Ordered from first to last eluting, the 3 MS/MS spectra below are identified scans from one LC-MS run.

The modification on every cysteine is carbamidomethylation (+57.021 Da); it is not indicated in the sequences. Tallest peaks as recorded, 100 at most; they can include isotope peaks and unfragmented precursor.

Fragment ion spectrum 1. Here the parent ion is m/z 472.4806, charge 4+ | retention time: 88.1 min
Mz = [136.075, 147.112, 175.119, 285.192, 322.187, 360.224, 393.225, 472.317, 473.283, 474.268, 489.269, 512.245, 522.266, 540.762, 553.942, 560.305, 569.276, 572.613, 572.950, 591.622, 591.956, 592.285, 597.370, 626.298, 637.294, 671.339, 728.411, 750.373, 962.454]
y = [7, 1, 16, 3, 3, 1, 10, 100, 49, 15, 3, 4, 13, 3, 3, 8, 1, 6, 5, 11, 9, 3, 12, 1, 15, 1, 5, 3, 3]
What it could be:
1) GGGGGGGDKKGPPDLDEAFR (highly likely)
Monoisotopic mass: 1885.8919 Da | Share of listed intensity explained: 30% | Protein: Protein HflK (hflK, Q88DD5)
Peak identities:
175.119 y1+
322.187 y2+
393.225 y3+
522.266 y4+
572.613 y17+++
572.950 y17+++ iso1
591.622 y18+++
591.956 y18+++ iso1
637.294 y5+
750.373 y6+
962.454 y8+

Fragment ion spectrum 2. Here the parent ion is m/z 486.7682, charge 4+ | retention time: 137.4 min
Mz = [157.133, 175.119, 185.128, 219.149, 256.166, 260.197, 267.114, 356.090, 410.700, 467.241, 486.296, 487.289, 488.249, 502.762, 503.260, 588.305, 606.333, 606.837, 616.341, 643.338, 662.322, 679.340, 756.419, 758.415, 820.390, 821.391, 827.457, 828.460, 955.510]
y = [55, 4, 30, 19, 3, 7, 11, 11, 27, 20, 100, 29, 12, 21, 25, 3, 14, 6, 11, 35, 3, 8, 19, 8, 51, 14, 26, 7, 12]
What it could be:
1) KTQVDALAIAIGTSHGAYK (highly likely)
Monoisotopic mass: 1943.0476 Da | Share of listed intensity explained: 57% | Protein: Fructose-1,6-bisphosphate aldolase (fba, Q88D67)
Peak identities:
157.133 internal-AL-CO
185.128 internal-AL
256.166 internal-ALA
410.700 y8++
467.241 y9++
502.762 y10++
503.260 y10++ iso1
643.338 b6+
662.322 y6+
756.419 b7+
820.390 y8+
821.391 y8+ iso1
827.457 b8+
828.460 b8+ iso1

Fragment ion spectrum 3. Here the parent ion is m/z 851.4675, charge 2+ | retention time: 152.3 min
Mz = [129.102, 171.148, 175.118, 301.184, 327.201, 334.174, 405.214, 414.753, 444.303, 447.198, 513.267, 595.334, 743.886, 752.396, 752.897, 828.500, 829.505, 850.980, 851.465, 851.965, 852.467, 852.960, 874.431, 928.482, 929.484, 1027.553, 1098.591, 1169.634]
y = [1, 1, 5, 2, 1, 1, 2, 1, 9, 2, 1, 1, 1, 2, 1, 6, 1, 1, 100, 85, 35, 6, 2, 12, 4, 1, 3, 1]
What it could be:
1) VVQGEVFDVAVDIRR (highly likely)
Monoisotopic mass: 1700.9210 Da | Share of listed intensity explained: 88% | Protein: dTDP-4-dehydrorhamnose 3,5-epimerase (rfbC, Q88LZ4)
Peak identities:
171.148 a2+
175.118 y1+
327.201 b3+
414.753 y7++
444.303 y3+
513.267 b5+
595.334 y10++
743.886 y13-NH3++
752.396 y13++
752.897 y13++ iso1
828.500 y7+
829.505 y7+ iso1
851.465 prec++
851.965 prec++ iso1
852.467 prec++ iso2
874.431 b8+

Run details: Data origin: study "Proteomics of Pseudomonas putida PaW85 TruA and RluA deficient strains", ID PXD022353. Material from Pseudomonas putida KT2440 was analysed. The sample: strain: PaW85 (KT2440 isogenic); material: whole cells; genotype: wild type; medium: M9 glucose + casamino acids; time: mid-log phase. Proteolysis was carried out with trypsin. Run on LTQ Orbitrap XL.